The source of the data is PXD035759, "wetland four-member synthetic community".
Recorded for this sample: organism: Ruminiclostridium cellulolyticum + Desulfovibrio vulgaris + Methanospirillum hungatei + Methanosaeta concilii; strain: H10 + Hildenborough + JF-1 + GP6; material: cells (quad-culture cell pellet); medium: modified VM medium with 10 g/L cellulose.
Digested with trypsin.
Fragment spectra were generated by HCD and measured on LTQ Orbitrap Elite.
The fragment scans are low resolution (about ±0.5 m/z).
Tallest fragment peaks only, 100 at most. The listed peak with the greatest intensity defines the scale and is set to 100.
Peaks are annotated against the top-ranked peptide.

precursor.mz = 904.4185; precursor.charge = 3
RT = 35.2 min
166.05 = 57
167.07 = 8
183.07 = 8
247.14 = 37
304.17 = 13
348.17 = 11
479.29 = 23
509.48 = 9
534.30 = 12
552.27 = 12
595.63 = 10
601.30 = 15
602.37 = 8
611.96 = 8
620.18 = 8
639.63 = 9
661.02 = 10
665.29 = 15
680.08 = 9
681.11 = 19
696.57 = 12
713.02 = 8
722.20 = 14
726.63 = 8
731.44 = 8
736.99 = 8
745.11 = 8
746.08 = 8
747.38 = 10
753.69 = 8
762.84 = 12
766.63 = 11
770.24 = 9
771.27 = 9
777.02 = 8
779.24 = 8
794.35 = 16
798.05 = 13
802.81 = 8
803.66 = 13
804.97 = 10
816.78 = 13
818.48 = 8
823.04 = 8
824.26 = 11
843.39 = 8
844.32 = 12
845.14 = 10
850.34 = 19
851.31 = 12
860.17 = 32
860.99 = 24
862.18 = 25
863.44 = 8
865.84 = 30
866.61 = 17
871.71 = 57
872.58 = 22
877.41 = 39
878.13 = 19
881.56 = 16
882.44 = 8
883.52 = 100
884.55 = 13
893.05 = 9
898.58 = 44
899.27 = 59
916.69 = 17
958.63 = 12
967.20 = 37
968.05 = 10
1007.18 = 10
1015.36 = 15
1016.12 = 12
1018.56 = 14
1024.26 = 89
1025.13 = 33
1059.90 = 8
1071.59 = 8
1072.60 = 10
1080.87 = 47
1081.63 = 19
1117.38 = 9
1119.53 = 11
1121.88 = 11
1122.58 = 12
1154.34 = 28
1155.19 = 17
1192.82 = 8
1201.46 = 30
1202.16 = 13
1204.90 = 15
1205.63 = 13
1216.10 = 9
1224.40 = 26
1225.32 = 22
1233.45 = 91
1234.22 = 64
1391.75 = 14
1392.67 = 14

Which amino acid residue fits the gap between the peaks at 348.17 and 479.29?
Taking the difference yields 131.12, in agreement with methionine (M), residue mass 131.04.

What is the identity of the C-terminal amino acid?
Lysine (K).

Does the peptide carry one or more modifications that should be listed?
Yes, report oxidation on M2 and oxidation on M5.

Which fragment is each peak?
- y3, 348.17
- y4, 479.29
- y7, 794.35
- y8, 881.56
- y9, 1018.56
- y10, 1119.53
- y13, 1391.75
- y13++, 696.57
- y14++, 746.08
- y15++, 802.81
- y16++, 860.17
- y17++, 916.69
- y18++, 967.20
- y19++, 1024.26
- y20++, 1080.87
- y21++, 1154.34
- y22++, 1204.90
- y23++, 1233.45
- y24+++, 871.71
- b2, 247.14
- b3, 304.17
- b5, 552.27
- b6, 665.29
- b7, 779.24
- b12++, 661.02
- b20++, 1059.90
- b21++, 1117.38
- y14-H2O++, 736.99
- y20-H2O++, 1071.59
- b5-H2O, 534.30
- b19-H2O++, 1007.18
- b8-NH3 or y8-H2O, 863.44
- parent-H2O+++, 898.58
- y8 isotope, 882.44
- y13 isotope, 1392.67

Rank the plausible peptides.
VM(+15.99)GTM(+15.99)INTLNNVNSATHSLSDMSNK 0.99